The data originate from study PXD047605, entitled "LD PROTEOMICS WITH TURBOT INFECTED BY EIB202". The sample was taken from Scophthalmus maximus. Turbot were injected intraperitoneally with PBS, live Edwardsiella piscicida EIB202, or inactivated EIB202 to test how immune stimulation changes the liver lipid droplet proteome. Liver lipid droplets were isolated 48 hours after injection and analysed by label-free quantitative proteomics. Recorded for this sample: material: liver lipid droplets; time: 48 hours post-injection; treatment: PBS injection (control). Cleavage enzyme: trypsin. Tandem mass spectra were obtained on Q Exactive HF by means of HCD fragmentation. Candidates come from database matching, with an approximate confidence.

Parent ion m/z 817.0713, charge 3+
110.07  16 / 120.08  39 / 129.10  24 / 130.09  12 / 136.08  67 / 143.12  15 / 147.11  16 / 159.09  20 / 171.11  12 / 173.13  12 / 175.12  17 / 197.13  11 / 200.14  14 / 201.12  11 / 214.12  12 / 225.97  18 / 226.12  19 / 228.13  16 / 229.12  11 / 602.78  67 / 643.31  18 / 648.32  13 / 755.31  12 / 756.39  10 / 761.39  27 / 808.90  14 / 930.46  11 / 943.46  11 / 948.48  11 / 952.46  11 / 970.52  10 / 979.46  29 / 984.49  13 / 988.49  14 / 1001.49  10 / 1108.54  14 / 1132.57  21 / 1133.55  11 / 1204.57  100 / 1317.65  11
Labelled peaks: y1 175.12; y6 761.39; y8 979.46; y10 1204.57; y10²⁺ 602.78; y11 1317.65; b6 643.31; b7 756.39; b10 1132.57; internal NL-CO 200.14; internal VN 214.12; internal PQ 226.12; internal NL 228.13; Imm-Y 136.08
Leading candidate: DAQTNLIVNYLPQSMTQDELR (0.90)
Modifications: none; Molecular formula: C104H169N29O37S; Monoisotopic mass: 2448.1955 Da; Precursor error: -1.4 ppm; Matched intensity: 53%; Bond coverage: 7 of 20; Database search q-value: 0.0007; Stretches of unproven order: D1-L6, V8-Y10, P12-Q13, S14-M15, T16-L20